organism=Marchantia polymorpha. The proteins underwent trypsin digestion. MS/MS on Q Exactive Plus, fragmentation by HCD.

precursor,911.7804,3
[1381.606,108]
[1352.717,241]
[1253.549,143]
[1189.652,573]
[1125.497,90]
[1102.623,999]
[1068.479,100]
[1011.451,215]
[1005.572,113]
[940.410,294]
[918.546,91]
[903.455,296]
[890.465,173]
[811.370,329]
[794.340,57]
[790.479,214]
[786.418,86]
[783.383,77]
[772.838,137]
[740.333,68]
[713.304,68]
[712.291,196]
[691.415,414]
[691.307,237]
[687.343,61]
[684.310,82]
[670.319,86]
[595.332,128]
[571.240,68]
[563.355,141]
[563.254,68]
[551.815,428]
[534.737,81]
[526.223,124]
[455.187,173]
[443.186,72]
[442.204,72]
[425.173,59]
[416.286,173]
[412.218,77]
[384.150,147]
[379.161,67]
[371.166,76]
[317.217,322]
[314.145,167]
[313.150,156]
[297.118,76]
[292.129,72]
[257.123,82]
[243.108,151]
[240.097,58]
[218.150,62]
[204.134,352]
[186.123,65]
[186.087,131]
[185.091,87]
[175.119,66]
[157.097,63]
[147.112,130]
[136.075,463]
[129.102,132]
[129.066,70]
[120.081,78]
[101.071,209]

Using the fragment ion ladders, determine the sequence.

Precursor: m/z 911.7804; charge: 3+; neutral mass: 2732.319 Da.

y ladder, starting at 19.018 for water plus a proton, read from the C-terminus:
y1 147.112: +128.094 = K
y2 204.134: +57.022 = G
y3 317.217: +113.083 = L/I
y4 416.286: +99.069 = V
y5 563.355: +147.069 = F
y ion 691.415: +128.060 = a gap (could be Q, or A + G, in either order)
y ion 790.479: +99.064 = V
y ion 918.546: +128.067 = Q
y ion 1005.572: +87.026 = S
y ion 1102.623: +97.051 = P
y ion 1189.652: +87.029 = S
y ion 1352.717: +163.065 = Y
End of the y ladder to MH+: 1380.61 = a stretch that the mass alone does not identify

In the b series, reading runs from the N-terminus and begins at a proton (1.007):
b ion 455.187: +454.180 = a stretch that the mass alone does not identify
b ion 526.223: +71.036 = A
b ion 811.370: +285.147 = a gap (could be E + R, or V + W, in either order)
b ion 940.410: +129.040 = E
b ion 1011.451: +71.041 = A
b ion 1068.479: +57.028 = G
b ion 1125.497: +57.018 = G
b ion 1253.549: +128.052 = Q
b ion 1381.606: +128.057 = Q

The steps fix (454.180 Da)A(285.147 Da)EAGGQQYSPSQV(128.060 Da)FVLGK, where a mass stands for residues that they leave open. Leu and Ile weigh the same, so both are written L.

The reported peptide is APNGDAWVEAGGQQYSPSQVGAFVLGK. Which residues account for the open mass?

454.180 = APNGD (calculated 454.181)
285.147 = WV (calculated 285.148)
128.060 = GA (calculated 128.059)
Peptide mass: 2732.319 Da (calculated).

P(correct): 98%
Ion assignments:
m/z 101.071: imm Q
m/z 120.081: imm F
m/z 129.066: AG internal
m/z 129.102: y1-18
m/z 136.075: imm Y
m/z 147.112: y1
m/z 157.097: VG internal
m/z 185.091: SP internal
m/z 186.087: GQ internal
m/z 186.123: y2-18
m/z 204.134: y2
m/z 243.108: GGQ internal
m/z 257.123: QQ internal
m/z 292.129: QY internal
m/z 313.150: PSQ internal
m/z 314.145: GQQ internal
m/z 317.217: y3
m/z 371.166: GGQQ internal
m/z 379.161: QYS internal
m/z 384.150: PNGD internal
m/z 412.218: PSQV internal
m/z 416.286: y4
m/z 455.187: b5
m/z 526.223: b6
m/z 551.815: y11^2
m/z 563.355: y5
m/z 595.332: y12^2
m/z 691.415: y7
m/z 790.479: y8
m/z 794.340: b8-17
m/z 811.370: b8
m/z 918.546: y9
m/z 940.410: b9
m/z 1005.572: y10
m/z 1011.451: b10
m/z 1068.479: b11
m/z 1102.623: y11
m/z 1125.497: b12
m/z 1189.652: y12
m/z 1253.549: b13
m/z 1352.717: y13
m/z 1381.606: b14